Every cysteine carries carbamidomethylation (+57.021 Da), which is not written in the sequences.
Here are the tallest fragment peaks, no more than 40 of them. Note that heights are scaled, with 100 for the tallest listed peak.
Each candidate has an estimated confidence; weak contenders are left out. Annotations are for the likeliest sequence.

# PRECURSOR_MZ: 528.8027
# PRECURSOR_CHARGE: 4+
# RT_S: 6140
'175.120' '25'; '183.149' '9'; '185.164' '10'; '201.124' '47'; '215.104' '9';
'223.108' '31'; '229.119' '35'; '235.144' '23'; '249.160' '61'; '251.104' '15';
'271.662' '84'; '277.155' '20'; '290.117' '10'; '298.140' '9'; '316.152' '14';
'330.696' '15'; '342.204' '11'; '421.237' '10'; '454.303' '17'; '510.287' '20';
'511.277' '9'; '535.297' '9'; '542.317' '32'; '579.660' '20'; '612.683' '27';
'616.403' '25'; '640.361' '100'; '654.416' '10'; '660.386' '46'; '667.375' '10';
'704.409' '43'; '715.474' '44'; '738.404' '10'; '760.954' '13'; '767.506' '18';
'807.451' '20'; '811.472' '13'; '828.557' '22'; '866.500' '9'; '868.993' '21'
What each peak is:
- y1, 175.120
- y4, 542.317
- y4 2+, 271.662
- y7 2+, 421.237
- y9 2+, 535.297
- y11 2+, 640.361
- y12 2+, 704.409
- y13 2+, 760.954
- y14 2+, 811.472
- y15 2+, 868.993
- y15 3+, 579.660
- y16 3+, 612.683
- b2, 277.155
- a2, 249.160
- int. VD, 215.104
- int. VDT-H2O, 298.140
- int. VDT, 316.152
What it could be:
1. LYVDTIKPIVEALDPNRR (prob. 99%)
Theoretical neutral mass: 2111.1739 Da
Precursor error: +3.7 ppm
Bond coverage: 10 of 17
From protein: beta-mannosidase (A0A8R1WI97)
Residues: 498-515
Organism: Bombyx mori
Observed mass: 2111.182 Da
Residues the ladder does not order: L1-Y2, P8-I9, V10-E11, A12-D14, P15-R17
Further peaks fit a co-eluting peptide: DLIVATIALK/2 at m/z 528.84, with b2 229.119, b3 342.204, y6 616.403, y7 715.474, y8 828.557

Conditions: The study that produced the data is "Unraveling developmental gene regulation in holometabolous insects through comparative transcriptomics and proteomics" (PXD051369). Material from Bombyx mori was analysed. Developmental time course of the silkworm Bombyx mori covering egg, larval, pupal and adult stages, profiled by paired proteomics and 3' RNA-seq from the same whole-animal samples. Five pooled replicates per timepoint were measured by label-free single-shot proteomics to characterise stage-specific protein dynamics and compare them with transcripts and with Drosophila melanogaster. The digestion used trypsin. Instrument used: Orbitrap Exploris 480. Fragmentation used: HCD.